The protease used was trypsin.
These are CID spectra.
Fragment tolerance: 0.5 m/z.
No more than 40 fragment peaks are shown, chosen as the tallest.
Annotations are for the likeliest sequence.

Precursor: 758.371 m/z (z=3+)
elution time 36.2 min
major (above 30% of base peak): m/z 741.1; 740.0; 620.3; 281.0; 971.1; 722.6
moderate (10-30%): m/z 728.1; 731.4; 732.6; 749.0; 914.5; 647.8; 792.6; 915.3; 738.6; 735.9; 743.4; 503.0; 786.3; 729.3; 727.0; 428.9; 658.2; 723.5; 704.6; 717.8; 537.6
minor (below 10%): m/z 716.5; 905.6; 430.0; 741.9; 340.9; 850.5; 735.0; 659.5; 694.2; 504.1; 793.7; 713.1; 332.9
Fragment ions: 971.1 y(17)++, 728.1 y(13)++, 914.5 y(16)++, 647.8 y(17)+++, 792.6 y(14)++, 786.3 y(7), 658.2 y(6), 537.6 b(8)++, 332.9 b(2)
Sequence: [Carbamidomethyl]-C[Carbamidomethyl]DLEDERVVGKEQGQNLAR, unlikely, 30% or C[Carbamidomethyl]D[Carbamidomethyl]LEDERVVGKEQGQNLAR, unlikely, 10% or something unlisted, possible, 60%
The doubt is over which residue is modified.